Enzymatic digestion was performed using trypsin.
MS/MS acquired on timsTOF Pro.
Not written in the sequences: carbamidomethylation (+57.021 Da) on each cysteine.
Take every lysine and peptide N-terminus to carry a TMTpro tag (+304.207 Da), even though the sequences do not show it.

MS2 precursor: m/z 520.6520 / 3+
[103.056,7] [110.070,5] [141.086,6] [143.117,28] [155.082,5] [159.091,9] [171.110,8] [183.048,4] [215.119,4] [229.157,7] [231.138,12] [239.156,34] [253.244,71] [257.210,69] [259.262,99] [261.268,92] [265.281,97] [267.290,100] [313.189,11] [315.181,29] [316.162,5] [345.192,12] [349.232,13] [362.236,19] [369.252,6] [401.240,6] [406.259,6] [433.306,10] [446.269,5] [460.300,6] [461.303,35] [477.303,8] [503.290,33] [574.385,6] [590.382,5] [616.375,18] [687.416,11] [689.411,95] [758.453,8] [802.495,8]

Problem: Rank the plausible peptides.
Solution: GVIDLAALGITGR
Certainty: 0.99
Also possible: none in contention

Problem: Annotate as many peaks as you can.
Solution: b4 at 689.411 | b2 at 461.303 | y5 at 503.290 | y3-18 at 315.181 | b1 at 362.236 | y6 at 616.375 | y7 at 687.416 | a2 at 433.306 | y8 at 758.453 | b5 at 802.495 | b3 at 574.385 | y4 at 446.269 | y3-17 at 316.162

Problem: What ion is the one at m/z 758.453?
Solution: The peak at m/z 758.453 is assigned to y8, which represents the last 8 residues (AALGITGR), charge 1+.

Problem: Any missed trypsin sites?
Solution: No site was missed.

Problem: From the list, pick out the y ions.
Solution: y4, y5, y6, y7 and y8.